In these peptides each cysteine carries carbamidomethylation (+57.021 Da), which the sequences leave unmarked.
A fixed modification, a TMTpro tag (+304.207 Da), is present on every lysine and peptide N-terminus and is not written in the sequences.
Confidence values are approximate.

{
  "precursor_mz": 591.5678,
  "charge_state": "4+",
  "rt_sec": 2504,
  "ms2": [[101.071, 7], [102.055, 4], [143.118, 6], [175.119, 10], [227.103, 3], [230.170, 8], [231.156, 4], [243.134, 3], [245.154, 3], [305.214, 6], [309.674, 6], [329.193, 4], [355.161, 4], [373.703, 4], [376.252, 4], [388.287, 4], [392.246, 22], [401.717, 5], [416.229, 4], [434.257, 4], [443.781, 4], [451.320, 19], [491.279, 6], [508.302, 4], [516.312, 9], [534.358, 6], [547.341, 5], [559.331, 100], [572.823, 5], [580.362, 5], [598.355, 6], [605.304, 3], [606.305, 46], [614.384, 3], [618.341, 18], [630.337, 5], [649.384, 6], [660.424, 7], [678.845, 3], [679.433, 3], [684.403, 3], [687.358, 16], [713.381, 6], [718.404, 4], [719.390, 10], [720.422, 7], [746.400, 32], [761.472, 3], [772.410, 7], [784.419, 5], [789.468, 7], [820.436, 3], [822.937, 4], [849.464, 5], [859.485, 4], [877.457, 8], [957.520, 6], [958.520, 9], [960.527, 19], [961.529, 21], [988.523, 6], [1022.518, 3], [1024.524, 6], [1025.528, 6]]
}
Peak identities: [(175.119, "y1+"), (443.781, "y5++"), (508.302, "y6++"), (572.823, "y7++"), (630.337, "y8++"), (687.358, "y9++"), (772.410, "y11++"), (822.937, "y12++"), (376.252, "b1+"), (491.279, "b2+"), (606.305, "b3+"), (719.390, "b4+"), (820.436, "b5+"), (877.457, "b6+"), (678.845, "y9-NH3++"), (849.464, "a6+"), (102.055, "imm. E"), (305.214, "whole tag")]
Peptide: ADDLTGINDEEHAAKR
Match probability: 0.99
PTMs: only the fixed ones | Monoisotopic mass: 2362.2374 Da | Precursor mass error: +2.0 ppm | Cleavages seen: 12 of 15 | Measured neutral mass: 2362.242 Da | Order not fixed by the main ion series: H12-K15

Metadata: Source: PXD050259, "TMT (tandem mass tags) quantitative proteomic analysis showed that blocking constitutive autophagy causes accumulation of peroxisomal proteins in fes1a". Derived from Arabidopsis thaliana. Proteolysis: trypsin. The mass spectrometer used was Q Exactive HF, with HCD as the fragmentation method.